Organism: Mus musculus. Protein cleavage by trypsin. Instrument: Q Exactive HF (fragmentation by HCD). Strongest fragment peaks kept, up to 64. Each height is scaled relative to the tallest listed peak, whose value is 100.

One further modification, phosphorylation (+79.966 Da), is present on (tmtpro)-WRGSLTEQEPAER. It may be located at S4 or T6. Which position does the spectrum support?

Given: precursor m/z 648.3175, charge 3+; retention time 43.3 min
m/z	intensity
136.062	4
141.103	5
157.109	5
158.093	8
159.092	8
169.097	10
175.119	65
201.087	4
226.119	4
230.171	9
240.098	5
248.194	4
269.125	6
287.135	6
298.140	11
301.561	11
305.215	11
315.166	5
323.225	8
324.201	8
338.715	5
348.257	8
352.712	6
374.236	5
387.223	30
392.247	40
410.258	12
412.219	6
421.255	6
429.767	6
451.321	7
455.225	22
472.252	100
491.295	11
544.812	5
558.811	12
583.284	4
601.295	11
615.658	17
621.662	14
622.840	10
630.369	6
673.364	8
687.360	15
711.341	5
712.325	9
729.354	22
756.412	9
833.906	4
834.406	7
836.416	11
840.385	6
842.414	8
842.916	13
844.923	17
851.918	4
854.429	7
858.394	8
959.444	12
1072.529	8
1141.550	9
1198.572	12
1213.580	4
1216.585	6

Looking at y8 at 959.444 and y9 at 1072.529, the match is with S4, not with T6. Site = S4; peptide = (tmtpro)-WRGS(ph)LTEQEPAER.

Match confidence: very strong, 99%
Peak assignments: 141.10 (internal-PA-CO); 157.11 (y1-H2O); 158.09 (y1-NH3); 159.09 (immonium W); 169.10 (internal-PA); 175.12 (y1); 201.09 (internal-AE); 287.14 (y2-NH3); 298.14 (internal-EPA); 305.22 (tag ion); 324.20 (b2²⁺); 352.71 (b3²⁺); 387.22 (b4-H3PO4²⁺); 455.23 (y4-NH3); 472.25 (y4); 491.30 (b1); 558.81 (b7-H3PO4²⁺); 583.28 (y5-H2O); 601.30 (y5); 615.66 (precursor-H3PO4³⁺); 622.84 (b8-H3PO4²⁺); 630.37 (b2-NH3); 687.36 (b9-H3PO4²⁺); 711.34 (y6-H2O); 712.33 (y6-NH3); 729.35 (y6); 840.39 (y7-H2O); 858.39 (y7); 959.44 (y8); 1072.53 (y9); 1141.55 (y10-H3PO4); 1198.57 (y11-H3PO4)